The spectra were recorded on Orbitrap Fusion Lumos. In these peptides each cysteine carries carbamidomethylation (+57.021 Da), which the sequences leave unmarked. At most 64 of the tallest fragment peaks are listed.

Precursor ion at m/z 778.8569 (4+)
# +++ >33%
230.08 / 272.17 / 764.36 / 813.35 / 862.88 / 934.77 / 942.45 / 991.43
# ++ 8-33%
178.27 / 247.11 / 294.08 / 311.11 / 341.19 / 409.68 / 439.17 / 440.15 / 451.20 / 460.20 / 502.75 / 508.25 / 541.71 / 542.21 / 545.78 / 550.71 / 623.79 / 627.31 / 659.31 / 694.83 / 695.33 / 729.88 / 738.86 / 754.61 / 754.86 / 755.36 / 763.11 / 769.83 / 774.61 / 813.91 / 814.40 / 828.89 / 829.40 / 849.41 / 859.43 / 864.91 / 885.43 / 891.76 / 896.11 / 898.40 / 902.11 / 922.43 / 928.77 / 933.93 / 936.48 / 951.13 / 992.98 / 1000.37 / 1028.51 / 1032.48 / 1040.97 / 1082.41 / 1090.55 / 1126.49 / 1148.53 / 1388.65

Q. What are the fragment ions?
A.
272.17,y2
813.35,y14^2+
991.43,y18^2+
862.88,y15^2+
934.77,y26^3+
942.45,y18-98^2+
311.11,b2
933.93,y17^2+
659.31,b12^2+
1040.97,y19^2+
898.40,y16^2+
623.79,b11^2+
769.83,y13^2+
1032.48,b9
460.20,b8^2+
1388.65,b13
774.61,precursor-17^4+
341.19,y3-98
440.15,b3
695.33,b13^2+ isotope
891.76,y25^3+
1126.49,y9
409.68,b7^2+
247.11,b2-64
439.17,y3
451.20,b8-18^2+
694.83,b13^2+
1028.51,y9-98

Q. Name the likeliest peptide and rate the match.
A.
1. YM(+15.99)EGAIHTLVDAAVSSSTHTENNTKS(+79.97)PR | secure